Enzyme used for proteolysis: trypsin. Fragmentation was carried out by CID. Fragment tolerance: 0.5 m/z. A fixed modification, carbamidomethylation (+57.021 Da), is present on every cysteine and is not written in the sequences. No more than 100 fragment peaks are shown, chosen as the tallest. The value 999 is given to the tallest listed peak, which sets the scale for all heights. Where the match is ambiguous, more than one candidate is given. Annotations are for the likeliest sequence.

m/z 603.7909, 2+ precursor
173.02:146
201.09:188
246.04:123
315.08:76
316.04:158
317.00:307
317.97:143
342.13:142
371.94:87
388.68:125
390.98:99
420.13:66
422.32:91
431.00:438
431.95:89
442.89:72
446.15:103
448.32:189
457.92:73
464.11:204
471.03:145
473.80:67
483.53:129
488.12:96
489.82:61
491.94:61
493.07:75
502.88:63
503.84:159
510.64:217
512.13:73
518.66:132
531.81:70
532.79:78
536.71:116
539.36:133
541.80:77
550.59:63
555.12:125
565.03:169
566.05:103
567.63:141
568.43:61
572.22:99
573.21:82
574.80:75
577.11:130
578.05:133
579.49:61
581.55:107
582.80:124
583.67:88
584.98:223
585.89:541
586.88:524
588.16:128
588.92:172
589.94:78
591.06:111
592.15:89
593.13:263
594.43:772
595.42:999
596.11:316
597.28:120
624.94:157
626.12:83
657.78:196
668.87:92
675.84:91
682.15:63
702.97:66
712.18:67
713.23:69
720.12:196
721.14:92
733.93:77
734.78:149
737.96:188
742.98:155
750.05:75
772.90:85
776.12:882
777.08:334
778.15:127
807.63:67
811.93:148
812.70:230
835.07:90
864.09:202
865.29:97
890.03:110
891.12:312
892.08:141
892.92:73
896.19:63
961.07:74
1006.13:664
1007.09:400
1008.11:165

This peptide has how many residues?
11 amino acid residues.

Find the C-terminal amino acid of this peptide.
R, that is, arginine.

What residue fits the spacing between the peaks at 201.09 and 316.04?
The spacing of 114.95 matches aspartate (D), whose residue mass is 115.03.

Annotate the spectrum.
173.02 a2 | 201.09 b2 | 246.04 y2 | 316.04 b3 | 317.00 y3 | 388.68 y7++ | 431.00 b4 | 431.95 b4 M+1 | 446.15 y8++ or y4-H2O | 464.11 y4 | 565.03 y5 | 594.43 precursor-H2O++ | 595.42 precursor-NH3++ | 742.98 b7 | 776.12 y7 | 777.08 y7 M+1 | 890.03 b8 | 891.12 y8 | 892.08 y8 M+1 | 961.07 b9 | 1006.13 y9 | 1007.09 y9 M+1

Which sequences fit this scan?
SLDDPNTFAAR
Estimated probability: 0.98

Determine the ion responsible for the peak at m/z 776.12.
Ion: y7. m/z: 776.12. Corresponds to the last 7 residues (PNTFAAR), charge 1+.